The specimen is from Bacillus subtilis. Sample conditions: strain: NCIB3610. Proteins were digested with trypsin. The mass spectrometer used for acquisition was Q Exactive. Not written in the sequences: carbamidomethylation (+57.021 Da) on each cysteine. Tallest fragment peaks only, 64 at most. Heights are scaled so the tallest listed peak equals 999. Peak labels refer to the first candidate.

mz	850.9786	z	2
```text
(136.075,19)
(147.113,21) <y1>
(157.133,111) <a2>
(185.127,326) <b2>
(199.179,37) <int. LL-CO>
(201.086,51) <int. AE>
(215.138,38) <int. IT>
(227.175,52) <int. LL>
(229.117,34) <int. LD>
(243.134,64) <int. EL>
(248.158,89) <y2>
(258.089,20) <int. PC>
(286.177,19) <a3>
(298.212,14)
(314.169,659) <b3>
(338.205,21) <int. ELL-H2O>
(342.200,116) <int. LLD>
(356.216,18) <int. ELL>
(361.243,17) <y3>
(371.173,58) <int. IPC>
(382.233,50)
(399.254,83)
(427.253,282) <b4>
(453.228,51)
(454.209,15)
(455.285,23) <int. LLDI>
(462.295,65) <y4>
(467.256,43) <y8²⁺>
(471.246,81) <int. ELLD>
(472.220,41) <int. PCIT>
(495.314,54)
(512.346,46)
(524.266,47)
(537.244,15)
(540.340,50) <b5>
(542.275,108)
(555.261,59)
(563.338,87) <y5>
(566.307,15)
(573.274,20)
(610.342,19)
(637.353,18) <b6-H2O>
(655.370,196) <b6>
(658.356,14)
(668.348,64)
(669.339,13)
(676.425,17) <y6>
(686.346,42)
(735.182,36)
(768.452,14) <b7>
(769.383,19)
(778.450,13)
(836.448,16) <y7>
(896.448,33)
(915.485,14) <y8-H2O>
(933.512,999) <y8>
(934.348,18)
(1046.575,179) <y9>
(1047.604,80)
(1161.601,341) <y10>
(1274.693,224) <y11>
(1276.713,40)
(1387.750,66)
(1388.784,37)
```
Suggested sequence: LAELLDIPCITTITK
Reliability: 0.99
Modifications: only the fixed ones | Molecular formula: C76H133N17O24S | Explained intensity: 80% | Protein: Electron transfer flavoprotein subunit beta (etfB, P94550) | Location: 131-145 | Taxon: Bacillus subtilis | Measured neutral mass: 1699.943 Da | Stretches of unproven order: L1-A2